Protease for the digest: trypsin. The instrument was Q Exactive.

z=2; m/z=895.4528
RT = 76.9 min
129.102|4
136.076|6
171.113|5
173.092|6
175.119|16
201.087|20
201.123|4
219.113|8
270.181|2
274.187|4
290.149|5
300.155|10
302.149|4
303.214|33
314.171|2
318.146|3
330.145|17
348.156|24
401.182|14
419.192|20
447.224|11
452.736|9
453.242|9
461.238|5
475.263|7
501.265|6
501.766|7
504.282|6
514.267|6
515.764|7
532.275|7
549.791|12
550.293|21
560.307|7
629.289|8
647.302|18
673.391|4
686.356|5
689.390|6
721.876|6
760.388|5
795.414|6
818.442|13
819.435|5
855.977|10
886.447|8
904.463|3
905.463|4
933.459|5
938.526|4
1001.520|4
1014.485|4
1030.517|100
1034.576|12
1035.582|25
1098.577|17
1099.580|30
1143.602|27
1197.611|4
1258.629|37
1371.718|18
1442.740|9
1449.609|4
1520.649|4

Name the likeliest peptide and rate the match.
EAFALDLPDETIGDKR
Probability: 0.99

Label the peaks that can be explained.
175.12 [y1 +R], 303.21 [y2 +K], 475.26 [y4 +GD], 689.39 [y6 +TI], 818.44 [y7 +E], 933.46 [y8 +D], 1030.52 [y9 +P], 515.76 [y9++], 1143.60 [y10 +L], 1258.63 [y11 +D], 1371.72 [y12 +L], 686.36 [y12++], 1442.74 [y13 +A], 721.88 [y13++], 795.41 [y14++ +F], 201.09 [b2 +EA], 348.16 [b3 +F], 419.19 [b4 +A], 532.28 [b5 +L], 647.30 [b6 +D], 760.39 [b7 +L], 330.15 [b3-H2O], 401.18 [b4-H2O], 514.27 [b5-H2O], 629.29 [b6-H2O], 173.09 [a2], 504.28 [a5], 886.45 [precursor-H2O++], 171.11 [internal IG], 219.11 [internal AF], 290.15 [internal AFA], 300.16 [internal ALD], 447.22 [internal FALD]

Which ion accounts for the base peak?
The annotation at m/z 1030.517 is y9, which stands for the last 9 residues (PDETIGDKR), charge 1+.

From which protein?
Flagellar motor protein MotA (F7D13_11025, A0ABX6EIL8, Methylocystis rosea), residues 72 to 87.